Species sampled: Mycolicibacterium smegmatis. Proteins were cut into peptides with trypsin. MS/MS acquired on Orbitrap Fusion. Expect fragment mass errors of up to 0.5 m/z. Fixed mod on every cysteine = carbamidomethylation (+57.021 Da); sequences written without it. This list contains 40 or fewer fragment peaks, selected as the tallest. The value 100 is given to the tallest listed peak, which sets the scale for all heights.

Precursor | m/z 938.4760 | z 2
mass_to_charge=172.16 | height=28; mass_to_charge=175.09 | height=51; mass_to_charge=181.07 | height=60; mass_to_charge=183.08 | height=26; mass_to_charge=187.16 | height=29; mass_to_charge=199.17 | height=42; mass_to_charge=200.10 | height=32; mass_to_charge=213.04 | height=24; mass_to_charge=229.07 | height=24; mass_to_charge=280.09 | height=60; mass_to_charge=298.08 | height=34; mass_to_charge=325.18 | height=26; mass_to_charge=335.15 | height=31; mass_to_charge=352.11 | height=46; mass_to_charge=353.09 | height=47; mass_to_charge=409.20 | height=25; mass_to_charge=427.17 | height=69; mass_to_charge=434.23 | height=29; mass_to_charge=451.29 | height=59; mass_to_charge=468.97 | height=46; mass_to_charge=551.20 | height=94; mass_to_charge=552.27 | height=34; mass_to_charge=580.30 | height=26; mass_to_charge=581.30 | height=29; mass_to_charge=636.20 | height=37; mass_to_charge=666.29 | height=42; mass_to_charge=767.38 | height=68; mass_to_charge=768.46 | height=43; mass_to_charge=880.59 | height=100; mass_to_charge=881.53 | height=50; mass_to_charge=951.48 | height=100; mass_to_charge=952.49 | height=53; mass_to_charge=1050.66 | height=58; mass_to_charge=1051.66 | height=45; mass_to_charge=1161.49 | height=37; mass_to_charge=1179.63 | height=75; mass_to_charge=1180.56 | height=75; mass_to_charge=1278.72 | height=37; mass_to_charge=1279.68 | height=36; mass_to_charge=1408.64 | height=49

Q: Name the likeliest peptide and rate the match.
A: GNPTVEVEVALTDGTFAR, 0.99

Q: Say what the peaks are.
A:
172.16,b2
175.09,y1
229.07,y2-NH3
352.11,b4-H2O
353.09,b4-NH3
451.29,b5-H2O
551.20,y5
552.27,y5 iso1
580.30,b6-H2O
581.30,b6-NH3
666.29,y6
767.38,y7
768.46,y7 iso1
880.59,y8
881.53,y8 iso1
951.48,y9
952.49,y9 iso1
1050.66,y10
1051.66,y10 iso1
1179.63,y11
1278.72,y12
1279.68,y12 iso1

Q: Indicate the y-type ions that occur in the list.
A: y1, y5, y6, y7, y8, y9, y10, y11 and y12.

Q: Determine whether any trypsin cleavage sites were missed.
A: No missed cleavages.

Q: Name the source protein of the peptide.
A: Enolase (eno, A0R3B8), residues 17 to 34.